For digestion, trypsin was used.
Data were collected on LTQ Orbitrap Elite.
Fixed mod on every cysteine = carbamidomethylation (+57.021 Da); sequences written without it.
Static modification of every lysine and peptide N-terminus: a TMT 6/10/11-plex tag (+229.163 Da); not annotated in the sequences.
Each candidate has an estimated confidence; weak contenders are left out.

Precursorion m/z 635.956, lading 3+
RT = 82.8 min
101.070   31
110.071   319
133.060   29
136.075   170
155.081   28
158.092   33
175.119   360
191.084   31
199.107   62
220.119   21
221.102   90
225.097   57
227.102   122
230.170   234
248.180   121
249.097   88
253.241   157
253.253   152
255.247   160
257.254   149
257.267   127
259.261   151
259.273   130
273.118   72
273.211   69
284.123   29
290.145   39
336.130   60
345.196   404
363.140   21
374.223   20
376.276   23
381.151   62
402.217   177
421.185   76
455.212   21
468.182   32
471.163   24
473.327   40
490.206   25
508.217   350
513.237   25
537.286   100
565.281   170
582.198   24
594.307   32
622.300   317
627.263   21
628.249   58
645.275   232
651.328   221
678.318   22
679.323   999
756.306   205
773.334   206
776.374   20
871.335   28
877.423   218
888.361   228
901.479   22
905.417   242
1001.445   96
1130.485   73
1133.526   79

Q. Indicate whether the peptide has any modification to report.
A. Yes, it bears deamidation on N1.

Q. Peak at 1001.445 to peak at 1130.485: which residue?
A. The interval measures 129.040 and matches glutamate (E), residue mass 129.043.

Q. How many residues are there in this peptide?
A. Peptide length = 15 residues.

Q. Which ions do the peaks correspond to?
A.
* 175.119 = y1 +R
* 290.145 = y2 +D
* 421.185 = y3 +M
* 508.217 = y4 +S
* 645.275 = y5 +H
* 773.334 = y6 +Q
* 888.361 = y7 +D
* 1001.445 = y8 +I
* 1130.485 = y9 +E
* 345.196 = b1 +N(+0.98)
* 402.217 = b2 +G
* 565.281 = b3 +Y
* 622.300 = b4 +G
* 679.323 = b5 +G
* 776.374 = b6 +P
* 905.417 = b7 +E
* 1133.526 = b9 +ID
* 158.092 = y1-NH3
* 273.118 = y2-NH3
* 490.206 = y4-H2O
* 627.263 = y5-H2O
* 628.249 = y5-NH3
* 756.306 = y6-NH3
* 871.335 = y7-NH3
* 374.223 = a2
* 537.286 = a3
* 594.307 = a4
* 651.328 = a5
* 877.423 = a7
* 155.081 = int(GP)
* 199.107 = int(PE-CO)
* 225.097 = int(HS)
* 227.102 = int(PE)
* 284.123 = int(GPE)
* 381.151 = int(DQH)
* 455.212 = int(PEID)
* 468.182 = int(DQHS)
* 471.163 = int(HSMD)
* 101.070 = imm. Q
* 110.071 = imm. H
* 136.075 = imm. Y
* 230.170 = cleaved tag

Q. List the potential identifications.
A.
  N(+0.98)GYGGPEIDQHSMDR: 99%